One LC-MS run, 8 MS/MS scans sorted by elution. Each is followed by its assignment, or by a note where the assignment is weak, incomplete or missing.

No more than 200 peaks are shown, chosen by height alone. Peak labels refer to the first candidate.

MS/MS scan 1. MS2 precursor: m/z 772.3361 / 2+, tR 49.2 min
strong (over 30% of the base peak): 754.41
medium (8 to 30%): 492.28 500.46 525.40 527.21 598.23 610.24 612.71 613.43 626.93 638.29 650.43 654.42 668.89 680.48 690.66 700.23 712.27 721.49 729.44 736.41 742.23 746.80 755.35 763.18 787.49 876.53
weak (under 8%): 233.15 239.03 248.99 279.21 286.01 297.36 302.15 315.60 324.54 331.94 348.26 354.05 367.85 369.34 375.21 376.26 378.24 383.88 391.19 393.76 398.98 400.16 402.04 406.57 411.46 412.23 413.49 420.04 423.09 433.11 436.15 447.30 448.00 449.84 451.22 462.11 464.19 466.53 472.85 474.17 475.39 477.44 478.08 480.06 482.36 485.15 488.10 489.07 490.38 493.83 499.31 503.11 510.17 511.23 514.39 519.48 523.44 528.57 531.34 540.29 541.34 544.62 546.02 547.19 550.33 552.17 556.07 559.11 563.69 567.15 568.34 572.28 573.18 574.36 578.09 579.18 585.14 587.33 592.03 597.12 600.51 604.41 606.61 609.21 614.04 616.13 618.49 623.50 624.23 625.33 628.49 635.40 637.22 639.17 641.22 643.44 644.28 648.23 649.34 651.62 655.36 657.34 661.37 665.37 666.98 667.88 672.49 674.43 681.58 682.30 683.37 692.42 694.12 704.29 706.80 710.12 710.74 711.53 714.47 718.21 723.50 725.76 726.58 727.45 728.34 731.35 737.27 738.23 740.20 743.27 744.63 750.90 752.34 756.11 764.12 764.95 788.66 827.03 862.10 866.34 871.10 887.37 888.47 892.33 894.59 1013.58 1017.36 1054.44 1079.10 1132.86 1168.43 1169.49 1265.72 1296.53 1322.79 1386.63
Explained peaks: none
First choice: not identified

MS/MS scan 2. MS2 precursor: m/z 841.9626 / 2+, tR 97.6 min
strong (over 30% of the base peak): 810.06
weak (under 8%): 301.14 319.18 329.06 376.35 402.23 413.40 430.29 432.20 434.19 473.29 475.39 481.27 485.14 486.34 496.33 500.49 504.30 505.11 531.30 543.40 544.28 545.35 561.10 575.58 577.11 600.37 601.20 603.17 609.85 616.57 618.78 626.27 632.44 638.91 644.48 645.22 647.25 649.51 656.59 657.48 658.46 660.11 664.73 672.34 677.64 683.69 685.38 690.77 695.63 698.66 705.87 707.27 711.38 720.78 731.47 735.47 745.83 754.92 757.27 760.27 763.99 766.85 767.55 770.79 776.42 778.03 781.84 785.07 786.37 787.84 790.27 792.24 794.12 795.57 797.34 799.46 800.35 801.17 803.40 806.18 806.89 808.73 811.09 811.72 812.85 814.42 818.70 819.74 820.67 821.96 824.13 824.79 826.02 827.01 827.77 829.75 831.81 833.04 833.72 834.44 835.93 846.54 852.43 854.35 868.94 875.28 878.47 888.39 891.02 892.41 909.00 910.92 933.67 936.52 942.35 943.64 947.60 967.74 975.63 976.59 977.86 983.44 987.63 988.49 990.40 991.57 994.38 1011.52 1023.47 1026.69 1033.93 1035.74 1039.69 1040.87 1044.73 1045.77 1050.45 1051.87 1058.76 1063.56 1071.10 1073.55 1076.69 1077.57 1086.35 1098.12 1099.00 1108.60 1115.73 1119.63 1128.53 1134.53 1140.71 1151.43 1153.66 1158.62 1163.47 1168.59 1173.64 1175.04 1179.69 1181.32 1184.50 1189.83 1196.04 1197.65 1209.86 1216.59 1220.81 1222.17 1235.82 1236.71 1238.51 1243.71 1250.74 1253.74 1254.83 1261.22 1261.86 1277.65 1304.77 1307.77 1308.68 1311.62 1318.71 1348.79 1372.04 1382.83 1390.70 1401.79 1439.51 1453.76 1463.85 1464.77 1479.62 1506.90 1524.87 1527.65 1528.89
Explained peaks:
1039.69 → y7
1140.71 → y8 +T
430.29 → b2 +[TMT6plex]-AE
543.40 → b3 +I
644.48 → b4 +T
833.04 → prec-H2O^2
544.28 → b3 13C
1040.87 → y7 13C
First choice: [TMT6plex]-AEITPM[Oxidation]YGAQK[TMT6plex] 99%
Molecular formula: C69[13C]8H125N15[15N]2O22S
Monoisotopic mass: 1681.9115 Da
Backbone bonds with an ion: 3 of 10

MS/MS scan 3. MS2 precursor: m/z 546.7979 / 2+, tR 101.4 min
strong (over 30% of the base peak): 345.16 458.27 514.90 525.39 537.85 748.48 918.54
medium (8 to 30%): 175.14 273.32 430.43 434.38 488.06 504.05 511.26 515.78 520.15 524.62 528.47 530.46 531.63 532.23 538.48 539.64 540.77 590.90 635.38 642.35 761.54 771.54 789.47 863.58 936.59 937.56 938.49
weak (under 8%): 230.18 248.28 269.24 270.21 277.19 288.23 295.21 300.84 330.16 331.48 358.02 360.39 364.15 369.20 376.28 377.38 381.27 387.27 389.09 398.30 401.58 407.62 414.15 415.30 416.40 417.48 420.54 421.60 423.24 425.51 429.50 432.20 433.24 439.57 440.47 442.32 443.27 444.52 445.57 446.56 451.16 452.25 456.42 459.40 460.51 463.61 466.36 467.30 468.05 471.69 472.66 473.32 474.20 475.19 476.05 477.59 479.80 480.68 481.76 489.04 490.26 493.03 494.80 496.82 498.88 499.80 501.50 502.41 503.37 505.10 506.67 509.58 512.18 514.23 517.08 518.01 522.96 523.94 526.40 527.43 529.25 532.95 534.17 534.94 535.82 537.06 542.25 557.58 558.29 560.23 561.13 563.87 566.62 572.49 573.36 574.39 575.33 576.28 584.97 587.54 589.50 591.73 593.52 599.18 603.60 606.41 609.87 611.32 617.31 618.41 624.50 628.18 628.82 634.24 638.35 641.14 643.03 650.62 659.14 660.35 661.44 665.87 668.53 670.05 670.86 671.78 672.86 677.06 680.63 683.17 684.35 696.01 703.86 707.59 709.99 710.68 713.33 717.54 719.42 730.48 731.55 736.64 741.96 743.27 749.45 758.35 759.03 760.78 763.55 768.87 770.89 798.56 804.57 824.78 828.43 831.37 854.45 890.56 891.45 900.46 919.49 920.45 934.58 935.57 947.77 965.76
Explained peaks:
175.14 → y1 +R
635.38 → y5
748.48 → y6 +I
345.16 → b1 +[TMT6plex]-D
458.27 → b2 +I
642.35 → b4 +PS
789.47 → b5 +F
918.54 → b6 +E
771.54 → b5-H2O
900.46 → b6-H2O
430.43 → a2
537.85 → prec-H2O^2
459.40 → b2 13C
749.45 → y6 13C
919.49 → b6 13C
First choice: [TMT6plex]-DIPSFER 85%; another sequence or form 15%
Molecular formula: C46[13C]4H78N11[15N]O15
Monoisotopic mass: 1091.5814 Da
Backbone bonds with an ion: 5 of 6

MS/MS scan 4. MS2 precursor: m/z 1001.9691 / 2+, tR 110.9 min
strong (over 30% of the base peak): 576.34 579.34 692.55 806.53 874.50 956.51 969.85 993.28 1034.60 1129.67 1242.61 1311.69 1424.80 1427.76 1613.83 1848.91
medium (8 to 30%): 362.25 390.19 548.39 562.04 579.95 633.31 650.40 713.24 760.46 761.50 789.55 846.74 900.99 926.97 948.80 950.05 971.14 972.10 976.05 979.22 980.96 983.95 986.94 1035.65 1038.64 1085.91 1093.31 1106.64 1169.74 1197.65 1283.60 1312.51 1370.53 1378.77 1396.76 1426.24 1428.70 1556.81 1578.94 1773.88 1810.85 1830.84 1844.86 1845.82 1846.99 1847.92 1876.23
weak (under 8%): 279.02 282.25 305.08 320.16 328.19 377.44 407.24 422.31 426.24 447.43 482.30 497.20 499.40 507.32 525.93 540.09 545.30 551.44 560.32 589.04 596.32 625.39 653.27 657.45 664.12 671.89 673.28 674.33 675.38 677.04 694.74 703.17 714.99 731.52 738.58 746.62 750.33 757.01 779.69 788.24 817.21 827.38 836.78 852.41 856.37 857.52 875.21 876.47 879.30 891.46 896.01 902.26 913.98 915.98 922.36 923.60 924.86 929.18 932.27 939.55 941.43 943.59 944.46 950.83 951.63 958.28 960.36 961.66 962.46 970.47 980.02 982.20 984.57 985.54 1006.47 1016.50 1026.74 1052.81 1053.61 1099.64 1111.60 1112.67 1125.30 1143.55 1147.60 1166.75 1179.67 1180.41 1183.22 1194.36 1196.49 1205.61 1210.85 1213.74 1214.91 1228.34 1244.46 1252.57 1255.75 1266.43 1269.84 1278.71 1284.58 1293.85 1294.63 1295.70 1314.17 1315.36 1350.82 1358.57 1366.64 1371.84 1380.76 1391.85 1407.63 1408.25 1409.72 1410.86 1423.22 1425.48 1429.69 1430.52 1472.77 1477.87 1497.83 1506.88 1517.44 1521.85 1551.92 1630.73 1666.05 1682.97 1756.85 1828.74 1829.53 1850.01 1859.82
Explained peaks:
482.30 → y4
579.34 → y5 +P
692.55 → y6 +L
806.53 → y7 +N
1129.67 → y9 +C[Carbamidomethyl]Y
1242.61 → y10 +L
1427.76 → y12 +GQ
1556.81 → y13 +E
1613.83 → y14 +G
390.19 → b1 +[TMT6plex]-C[Carbamidomethyl]
447.43 → b2 +G
576.34 → b3 +E
633.31 → b4 +G
761.50 → b5 +Q
874.50 → b6 +L
1034.60 → b7 +C[Carbamidomethyl]
1197.65 → b8 +Y
1311.69 → b9 +N
1424.80 → b10 +L
1521.85 → b11 +P
1578.94 → b12 +G
789.55 → y7-NH3
951.63 → y8-H2O
1111.60 → y9-H2O
857.52 → b6-NH3
1179.67 → b8-H2O
1810.85 → b14-H2O
362.25 → a1
548.39 → a3
1396.76 → a10
993.28 → prec-H2O^2
1035.65 → b7 13C
1312.51 → b9 13C
1428.70 → y12 13C
First choice: [TMT6plex]-C[Carbamidomethyl]GEGQLC[Carbamidomethyl]YNLPGSYR 99%
Molecular formula: C82[13C]4H132N23[15N]O27S2
Monoisotopic mass: 2001.9240 Da
Backbone bonds with an ion: 12 of 14

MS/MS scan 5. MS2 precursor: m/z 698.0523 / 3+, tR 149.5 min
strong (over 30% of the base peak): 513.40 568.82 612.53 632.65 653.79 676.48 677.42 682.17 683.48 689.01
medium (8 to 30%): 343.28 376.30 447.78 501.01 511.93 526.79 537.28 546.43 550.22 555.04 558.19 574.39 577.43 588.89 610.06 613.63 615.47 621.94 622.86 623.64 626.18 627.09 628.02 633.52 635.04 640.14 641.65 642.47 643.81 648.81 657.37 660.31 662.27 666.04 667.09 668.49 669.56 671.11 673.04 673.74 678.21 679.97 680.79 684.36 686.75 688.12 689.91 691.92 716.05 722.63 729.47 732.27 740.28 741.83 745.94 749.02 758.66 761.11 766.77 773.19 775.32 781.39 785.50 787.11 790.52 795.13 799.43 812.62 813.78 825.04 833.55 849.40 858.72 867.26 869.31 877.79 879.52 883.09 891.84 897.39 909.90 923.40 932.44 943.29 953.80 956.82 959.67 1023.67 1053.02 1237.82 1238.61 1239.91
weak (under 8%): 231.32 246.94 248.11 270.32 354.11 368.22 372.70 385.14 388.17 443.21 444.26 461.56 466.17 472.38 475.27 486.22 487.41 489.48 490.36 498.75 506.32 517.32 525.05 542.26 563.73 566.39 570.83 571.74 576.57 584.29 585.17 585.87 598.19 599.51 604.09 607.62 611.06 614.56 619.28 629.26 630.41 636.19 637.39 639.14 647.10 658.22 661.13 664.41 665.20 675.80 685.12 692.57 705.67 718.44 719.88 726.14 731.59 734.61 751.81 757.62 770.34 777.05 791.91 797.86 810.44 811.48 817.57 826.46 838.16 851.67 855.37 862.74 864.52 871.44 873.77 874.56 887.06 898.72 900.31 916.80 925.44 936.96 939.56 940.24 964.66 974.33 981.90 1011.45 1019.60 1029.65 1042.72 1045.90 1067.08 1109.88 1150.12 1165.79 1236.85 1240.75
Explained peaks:
513.40 → y4
642.47 → y5 +E
729.47 → y6 +S
628.02 → y11^2
343.28 → b1 +[TMT6plex]-L
490.36 → b2 +F
1023.67 → b7
568.82 → b8^2 +L
632.65 → b9^2 +Q
682.17 → b10^2 +V
790.52 → b12^2 +SE
959.67 → b15^2 +PQI
First choice: [TMT6plex]-LFQGYANLQVSEPQIR 90%
Molecular formula: C92[13C]4H151N24[15N]O27
Monoisotopic mass: 2091.1316 Da
Backbone bonds with an ion: 10 of 15

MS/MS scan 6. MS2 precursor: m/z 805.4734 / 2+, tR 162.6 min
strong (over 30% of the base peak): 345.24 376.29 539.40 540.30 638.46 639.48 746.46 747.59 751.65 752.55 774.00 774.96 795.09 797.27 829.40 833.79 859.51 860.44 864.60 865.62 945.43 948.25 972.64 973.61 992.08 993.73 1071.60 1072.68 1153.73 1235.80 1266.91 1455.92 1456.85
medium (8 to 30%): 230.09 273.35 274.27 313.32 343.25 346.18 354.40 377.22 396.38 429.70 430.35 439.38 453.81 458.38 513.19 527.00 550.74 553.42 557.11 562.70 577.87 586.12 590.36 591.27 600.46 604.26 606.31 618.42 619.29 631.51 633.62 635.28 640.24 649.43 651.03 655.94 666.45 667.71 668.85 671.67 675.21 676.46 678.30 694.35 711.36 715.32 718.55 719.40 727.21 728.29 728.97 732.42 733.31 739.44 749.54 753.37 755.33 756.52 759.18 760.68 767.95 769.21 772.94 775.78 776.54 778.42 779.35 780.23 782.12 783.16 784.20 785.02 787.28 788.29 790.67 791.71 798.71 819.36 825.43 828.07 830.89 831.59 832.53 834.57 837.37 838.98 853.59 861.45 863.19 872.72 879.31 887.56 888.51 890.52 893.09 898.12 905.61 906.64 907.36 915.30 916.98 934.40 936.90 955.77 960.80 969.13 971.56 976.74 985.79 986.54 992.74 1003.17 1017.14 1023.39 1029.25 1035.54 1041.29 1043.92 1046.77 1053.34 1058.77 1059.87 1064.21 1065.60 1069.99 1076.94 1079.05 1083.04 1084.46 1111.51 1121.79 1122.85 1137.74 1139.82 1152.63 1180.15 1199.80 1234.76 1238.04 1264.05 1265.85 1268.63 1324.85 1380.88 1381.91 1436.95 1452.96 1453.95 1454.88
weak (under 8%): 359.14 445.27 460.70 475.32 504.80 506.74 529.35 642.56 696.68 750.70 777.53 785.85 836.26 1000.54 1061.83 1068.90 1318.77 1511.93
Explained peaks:
376.29 → y1 +K[TMT6plex]
539.40 → y2 +Y
638.46 → y3 +V
751.65 → y4 +L
864.60 → y5 +L
992.74 → y6 +Q
1152.63 → y7 +C[Carbamidomethyl]
1265.85 → y8 +L
345.24 → b1 +[TMT6plex]-D
458.38 → b2 +L
618.42 → b3 +C[Carbamidomethyl]
746.46 → b4 +Q
859.51 → b5 +L
972.64 → b6 +L
1071.60 → b7 +V
1234.76 → b8 +Y
359.14 → y1-NH3
430.35 → a2
590.36 → a3
377.22 → y1 13C
973.61 → b6 13C
First choice: [TMT6plex]-DLC[Carbamidomethyl]QLLVYK[TMT6plex] 99%
Molecular formula: C68[13C]8H126N14[15N]2O19S
Monoisotopic mass: 1608.9315 Da
Backbone bonds with an ion: 8 of 8

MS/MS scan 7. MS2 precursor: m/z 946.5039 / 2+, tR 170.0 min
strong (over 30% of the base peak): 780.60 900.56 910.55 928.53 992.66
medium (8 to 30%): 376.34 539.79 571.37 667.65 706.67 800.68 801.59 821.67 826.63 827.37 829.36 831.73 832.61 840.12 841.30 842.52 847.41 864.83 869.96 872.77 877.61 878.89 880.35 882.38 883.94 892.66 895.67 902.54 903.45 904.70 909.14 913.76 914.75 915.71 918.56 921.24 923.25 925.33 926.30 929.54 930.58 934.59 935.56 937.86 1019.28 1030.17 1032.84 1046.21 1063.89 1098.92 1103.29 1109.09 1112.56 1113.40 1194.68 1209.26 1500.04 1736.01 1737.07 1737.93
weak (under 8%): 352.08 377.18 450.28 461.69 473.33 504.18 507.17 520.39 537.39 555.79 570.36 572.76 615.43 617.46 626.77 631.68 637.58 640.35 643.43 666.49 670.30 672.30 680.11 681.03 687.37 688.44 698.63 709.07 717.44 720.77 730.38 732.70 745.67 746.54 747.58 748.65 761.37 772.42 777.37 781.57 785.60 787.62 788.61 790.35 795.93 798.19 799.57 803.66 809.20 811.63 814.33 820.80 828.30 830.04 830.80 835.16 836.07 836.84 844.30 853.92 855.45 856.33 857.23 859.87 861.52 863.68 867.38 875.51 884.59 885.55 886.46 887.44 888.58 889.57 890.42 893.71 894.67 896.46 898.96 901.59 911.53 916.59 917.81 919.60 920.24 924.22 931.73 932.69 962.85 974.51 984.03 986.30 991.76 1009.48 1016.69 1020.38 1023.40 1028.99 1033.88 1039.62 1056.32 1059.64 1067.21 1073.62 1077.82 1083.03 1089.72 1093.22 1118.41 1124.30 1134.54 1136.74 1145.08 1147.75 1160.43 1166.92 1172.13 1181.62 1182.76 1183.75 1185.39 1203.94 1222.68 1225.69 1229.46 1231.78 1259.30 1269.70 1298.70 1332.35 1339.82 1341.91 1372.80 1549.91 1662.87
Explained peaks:
376.34 → y1 +K[TMT6plex]
520.39 → y3 +GS
780.60 → y5 +LF
895.67 → y6 +D
992.66 → y7 +P
1194.68 → y9 +MA
450.28 → b2 +[TMT6plex]-YG
829.36 → b5 +TFM
900.56 → b6 +A
1112.56 → b8 +PD
1225.69 → b9 +L
1372.80 → b10 +F
877.61 → y6-H2O
801.59 → a5
937.86 → prec-H2O^2
781.57 → y5 13C
901.59 → b6 13C
1113.40 → b8 13C
First choice: [TMT6plex]-YGTFMAPDLFGSK[TMT6plex] 99%
Molecular formula: C83[13C]8H136N16[15N]2O23S
Monoisotopic mass: 1890.9956 Da
Backbone bonds with an ion: 9 of 12

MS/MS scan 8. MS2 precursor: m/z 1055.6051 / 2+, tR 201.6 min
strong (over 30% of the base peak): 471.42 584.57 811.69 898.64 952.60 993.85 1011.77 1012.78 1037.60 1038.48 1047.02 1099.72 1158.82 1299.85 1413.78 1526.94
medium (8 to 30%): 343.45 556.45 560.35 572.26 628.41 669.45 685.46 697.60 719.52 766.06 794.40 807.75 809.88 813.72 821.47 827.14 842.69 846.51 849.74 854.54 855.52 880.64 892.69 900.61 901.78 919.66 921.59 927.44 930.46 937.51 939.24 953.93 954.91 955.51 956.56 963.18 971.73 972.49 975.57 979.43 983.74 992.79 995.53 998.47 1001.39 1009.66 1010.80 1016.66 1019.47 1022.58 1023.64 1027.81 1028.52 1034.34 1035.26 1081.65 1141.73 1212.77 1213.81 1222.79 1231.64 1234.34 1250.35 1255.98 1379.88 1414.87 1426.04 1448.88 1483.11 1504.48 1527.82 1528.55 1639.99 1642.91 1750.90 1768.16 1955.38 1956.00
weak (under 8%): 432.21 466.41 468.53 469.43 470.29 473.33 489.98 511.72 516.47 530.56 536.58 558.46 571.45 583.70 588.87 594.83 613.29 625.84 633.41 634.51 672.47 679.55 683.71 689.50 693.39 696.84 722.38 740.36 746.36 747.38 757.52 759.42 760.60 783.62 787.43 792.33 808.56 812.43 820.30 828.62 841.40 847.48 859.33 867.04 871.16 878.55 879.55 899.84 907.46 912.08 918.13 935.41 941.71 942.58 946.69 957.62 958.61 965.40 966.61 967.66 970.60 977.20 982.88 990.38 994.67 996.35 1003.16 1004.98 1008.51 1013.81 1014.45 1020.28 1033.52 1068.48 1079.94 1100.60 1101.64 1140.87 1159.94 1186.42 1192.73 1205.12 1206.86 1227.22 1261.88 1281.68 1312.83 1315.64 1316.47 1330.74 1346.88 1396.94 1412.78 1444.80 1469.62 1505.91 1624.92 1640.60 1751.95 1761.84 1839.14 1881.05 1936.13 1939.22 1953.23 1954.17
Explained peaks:
628.41 → y5
685.46 → y6 +G
855.52 → y8 +GI
952.60 → y9 +P
1099.72 → y10 +F
1212.77 → y11 +I
1299.85 → y12 +S
1413.78 → y13 +N
1526.94 → y14 +L
1639.99 → y15 +I
1768.16 → y16 +Q
343.45 → b1 +[TMT6plex]-L
471.42 → b2 +Q
584.57 → b3 +I
697.60 → b4 +L
811.69 → b5 +N
898.64 → b6 +S
1011.77 → b7 +I
1158.82 → b8 +F
1255.98 → b9 +P
1312.83 → b10 +G
1426.04 → b11 +I
1483.11 → b12 +G
1642.91 → b13 +C[Carbamidomethyl]
1839.14 → b15 +PV
1936.13 → b16 +P
679.55 → b4-H2O
880.64 → b6-H2O
993.85 → b7-H2O
1140.87 → b8-H2O
1141.73 → b8-NH3
556.45 → a3
783.62 → a5
983.74 → a7
1047.02 → prec-H2O^2
899.84 → b6 13C
1100.60 → y10 13C
1159.94 → b8 13C
1213.81 → y11 13C
1414.87 → y13 13C
1527.82 → y14 13C
First choice: [TMT6plex]-LQILNSIFPGIGC[Carbamidomethyl]PVPR 99%
Molecular formula: C94[13C]4H161N24[15N]O24S
Monoisotopic mass: 2109.1972 Da
Backbone bonds with an ion: 15 of 16

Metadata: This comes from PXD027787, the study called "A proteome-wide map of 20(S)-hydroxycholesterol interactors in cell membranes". This sample is of Mus musculus origin. The sample: strain: NIH3T3; material: cell lysate; extract: biotinylated 20(S)-hydroxycholesterol probe pulldown; method: TMT10plex labelling, real-time search. The protease here was trypsin. The spectra were recorded with CID fragmentation. The fragment scans are low resolution (about ±0.5 m/z).